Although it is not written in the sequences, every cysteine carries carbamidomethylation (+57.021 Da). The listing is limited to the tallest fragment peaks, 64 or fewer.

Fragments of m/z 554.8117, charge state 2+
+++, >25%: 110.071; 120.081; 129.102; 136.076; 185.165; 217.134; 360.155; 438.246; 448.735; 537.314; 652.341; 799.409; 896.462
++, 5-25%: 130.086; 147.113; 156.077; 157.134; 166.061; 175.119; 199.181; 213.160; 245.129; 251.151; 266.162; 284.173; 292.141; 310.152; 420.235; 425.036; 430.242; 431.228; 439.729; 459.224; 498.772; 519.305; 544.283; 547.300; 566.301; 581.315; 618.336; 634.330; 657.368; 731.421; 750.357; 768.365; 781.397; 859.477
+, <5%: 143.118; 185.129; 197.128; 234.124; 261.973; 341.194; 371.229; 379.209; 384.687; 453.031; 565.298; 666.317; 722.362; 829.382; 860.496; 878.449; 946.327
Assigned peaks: y1 +K = 147.113 | y2 +H = 284.173 | y3 +G = 341.194 | y4 +P = 438.246 | y5 +V = 537.314 | y6 +D = 652.341 | y7 +F = 799.409 | y8 +P = 896.462 | y8++ = 448.735 | b2 +IV = 213.160 | y1-H2O = 129.102 | y1-NH3 = 130.086 | y2-H2O = 266.162 | y4-H2O = 420.235 | y6-H2O = 634.330 | y7-H2O = 781.397 | y8-H2O = 878.449 | y8-H2O++ = 439.729 | a2 = 185.165 | int VP = 197.128 | int PF-CO = 217.134 | int PF = 245.129 | int PGH = 292.141 | int PFD = 360.155 | int VPFD = 459.224 | imm(H) = 110.071 | imm(F) = 120.081
Candidate: IVPFDVPGHK (99%)
Modifications: none; Molecular formula: C53H81N13O13; Theoretical neutral mass: 1107.6077 Da; Mass error: +1.1 ppm; Explained intensity: 73%; Cleavages seen: 8 of 9; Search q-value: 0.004; Protein's organism: Dehalobacter restrictus

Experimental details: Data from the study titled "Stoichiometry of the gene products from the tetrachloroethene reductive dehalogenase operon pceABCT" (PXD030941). Sample origin: Dehalobacter restrictus. Digestion: trypsin. The instrument in this experiment was Orbitrap Exploris 480; ions were fragmented by HCD.